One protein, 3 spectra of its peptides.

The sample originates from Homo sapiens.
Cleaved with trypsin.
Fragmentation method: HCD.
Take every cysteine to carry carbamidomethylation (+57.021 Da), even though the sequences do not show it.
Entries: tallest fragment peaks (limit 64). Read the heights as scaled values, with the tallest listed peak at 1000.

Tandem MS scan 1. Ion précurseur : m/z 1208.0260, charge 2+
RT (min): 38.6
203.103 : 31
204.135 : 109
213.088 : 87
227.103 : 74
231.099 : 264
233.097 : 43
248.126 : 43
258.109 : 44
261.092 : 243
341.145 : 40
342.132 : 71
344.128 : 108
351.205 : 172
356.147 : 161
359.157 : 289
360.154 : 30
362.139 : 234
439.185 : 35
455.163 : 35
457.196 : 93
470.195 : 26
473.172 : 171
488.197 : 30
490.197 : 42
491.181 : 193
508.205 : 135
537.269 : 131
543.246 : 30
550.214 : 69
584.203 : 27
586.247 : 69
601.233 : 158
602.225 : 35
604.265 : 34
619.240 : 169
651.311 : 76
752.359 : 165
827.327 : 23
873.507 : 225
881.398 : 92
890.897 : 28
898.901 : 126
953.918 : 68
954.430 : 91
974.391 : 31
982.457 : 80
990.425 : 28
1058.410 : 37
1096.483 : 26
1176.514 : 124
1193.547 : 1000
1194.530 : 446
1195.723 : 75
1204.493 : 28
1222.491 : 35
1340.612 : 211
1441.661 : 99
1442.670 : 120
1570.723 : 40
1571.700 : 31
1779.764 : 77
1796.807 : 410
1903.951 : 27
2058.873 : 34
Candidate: METEQPEETFPNTETNGEFGK 0.99
Annotated peaks: 203.103 [int. ET-28], 204.135 [y2], 213.088 [int. ET-18], 227.103 [int. PE], 231.099 [int. ET], 233.097 [a2], 258.109 [int. EQ], 261.092 [b2], 341.145 [int. TEQ-18], 344.128 [b3-18], 351.205 [y3], 356.147 [int. PEE], 359.157 [int. TEQ], 362.139 [b3], 457.196 [int. PEET], 473.172 [b4-18], 488.197 [int. ETEQ], 491.181 [b4], 537.269 [y5], 543.246 [int. PNTET], 601.233 [b5-18], 604.265 [int. PEETF], 619.240 [b5], 651.311 [y6], 752.359 [y7], 827.327 [b7-18], 881.398 [y8], 898.901 [y16^2], 953.918 [y17-18^2], 954.430 [y17-17^2], 974.391 [b8], 982.457 [y9], 1058.410 [b9-17], 1096.483 [y10], 1176.514 [y11-17], 1193.547 [y11], 1204.493 [b10-18], 1222.491 [b10], 1340.612 [y12], 1441.661 [y13], 1442.670 [y13 isotope], 1570.723 [y14], 1779.764 [y16-17], 1796.807 [y16]

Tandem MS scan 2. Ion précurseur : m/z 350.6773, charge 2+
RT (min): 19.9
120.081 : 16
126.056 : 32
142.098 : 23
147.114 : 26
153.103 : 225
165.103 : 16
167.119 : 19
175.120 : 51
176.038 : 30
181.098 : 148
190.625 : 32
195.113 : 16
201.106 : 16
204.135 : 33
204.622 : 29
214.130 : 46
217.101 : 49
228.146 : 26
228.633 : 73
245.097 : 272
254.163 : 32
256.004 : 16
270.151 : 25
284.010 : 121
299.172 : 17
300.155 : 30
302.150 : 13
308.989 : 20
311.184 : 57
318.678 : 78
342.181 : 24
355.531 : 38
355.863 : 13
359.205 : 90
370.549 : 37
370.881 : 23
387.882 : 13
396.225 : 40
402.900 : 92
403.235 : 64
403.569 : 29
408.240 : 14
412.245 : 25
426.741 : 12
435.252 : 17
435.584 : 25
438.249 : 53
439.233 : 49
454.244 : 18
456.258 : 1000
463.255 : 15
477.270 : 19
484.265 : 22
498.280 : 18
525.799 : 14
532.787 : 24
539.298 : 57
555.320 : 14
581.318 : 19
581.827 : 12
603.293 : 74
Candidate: PM(ox)PPSR 0.90
Annotated peaks: 167.119 [int. PP-28], 175.120 [y1], 181.098 [b2-64], 195.113 [int. PP], 217.101 [a2], 228.633 [y4^2], 245.097 [b2], 270.151 [y5-64^2], 302.150 [y5^2], 318.678 [parent-64^2], 342.181 [y3-17], 359.205 [y3], 438.249 [y4-18], 439.233 [y4-17], 456.258 [y4], 539.298 [y5-64], 603.293 [y5]

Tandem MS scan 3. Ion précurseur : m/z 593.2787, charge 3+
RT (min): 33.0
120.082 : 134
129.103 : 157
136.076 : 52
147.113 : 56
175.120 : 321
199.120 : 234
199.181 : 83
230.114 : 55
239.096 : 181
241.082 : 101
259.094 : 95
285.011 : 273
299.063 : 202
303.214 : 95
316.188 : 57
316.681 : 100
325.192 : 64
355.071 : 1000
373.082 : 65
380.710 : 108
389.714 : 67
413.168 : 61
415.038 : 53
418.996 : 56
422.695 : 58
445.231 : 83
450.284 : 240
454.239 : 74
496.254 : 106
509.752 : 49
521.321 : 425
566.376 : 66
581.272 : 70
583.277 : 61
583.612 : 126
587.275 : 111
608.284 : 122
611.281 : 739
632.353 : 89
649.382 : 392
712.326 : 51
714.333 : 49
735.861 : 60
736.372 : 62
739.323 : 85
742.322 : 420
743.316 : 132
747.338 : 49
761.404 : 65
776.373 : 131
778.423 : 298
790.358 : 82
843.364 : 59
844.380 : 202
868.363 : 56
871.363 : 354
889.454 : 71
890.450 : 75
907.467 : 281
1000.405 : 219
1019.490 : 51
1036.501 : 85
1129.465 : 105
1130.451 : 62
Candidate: (ac)-RPAEDMEEEQAFKR 0.99
Annotated peaks: 120.082 [immonium F], 175.120 [y1], 199.120 [b1], 241.082 [int. EE-18], 259.094 [int. EE], 303.214 [y2], 316.681 [y5-17^2], 325.192 [y5^2], 380.710 [y6-18^2], 389.714 [y6^2], 413.168 [int. PAED], 445.231 [y7-18^2], 450.284 [y3], 454.239 [y7^2], 496.254 [b4], 509.752 [y8-18^2], 521.321 [y4], 587.275 [parent-18^3], 611.281 [b5], 632.353 [y5-17], 649.382 [y5], 742.322 [b6], 761.404 [y6-17], 778.423 [y6], 790.358 [y13^2], 871.363 [b7], 889.454 [y7-18], 890.450 [y7-17], 907.467 [y7], 1000.405 [b8], 1019.490 [y8-17], 1036.501 [y8]

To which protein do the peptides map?
Heterogeneous nuclear ribonucleoprotein K (HNRNPK, P61978).

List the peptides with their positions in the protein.
METEQPEETFPNTETNGEFGK (1-21), RPAEDMEEEQAFKR (22-35), PMPPSR (272-277).

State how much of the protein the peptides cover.
Coverage = 41/463 residues = 9%.